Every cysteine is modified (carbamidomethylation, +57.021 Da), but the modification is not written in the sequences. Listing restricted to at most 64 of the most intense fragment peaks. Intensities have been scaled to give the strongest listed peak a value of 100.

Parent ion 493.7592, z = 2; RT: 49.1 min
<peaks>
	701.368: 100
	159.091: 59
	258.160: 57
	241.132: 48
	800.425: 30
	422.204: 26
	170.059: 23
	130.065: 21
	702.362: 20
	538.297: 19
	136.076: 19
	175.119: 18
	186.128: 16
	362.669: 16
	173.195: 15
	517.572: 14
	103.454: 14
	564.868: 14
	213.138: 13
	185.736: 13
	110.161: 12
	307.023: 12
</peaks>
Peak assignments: 701.368 y5+; 159.091 imm(W); 258.160 a2+; 800.425 y6+; 422.204 y3-NH3+; 538.297 y4+; 136.076 imm(Y); 175.119 y1+
Proposed peptide: WVYVYTR
Estimated probability: 0.99
PTMs: none | Elemental formula: C49H67N11O11 | Precursor error: +1.7 ppm | Matched intensity: 57% | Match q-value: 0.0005 | Measured neutral mass: 985.504 Da | Order not fixed by the main ion series: V4-T6

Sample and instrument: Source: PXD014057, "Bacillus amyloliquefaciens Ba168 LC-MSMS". Species: Bacillus amyloliquefaciens. Culture supernatant proteins precipitated with ammonium sulfate, FASP digestion with trypsin, C18 desalting; nanoLC-MS/MS on C18 (60 min gradient) with Q Exactive, positive mode, data-dependent top10 HCD. The digest was prepared with trypsin. Note that the instrument was Q Exactive.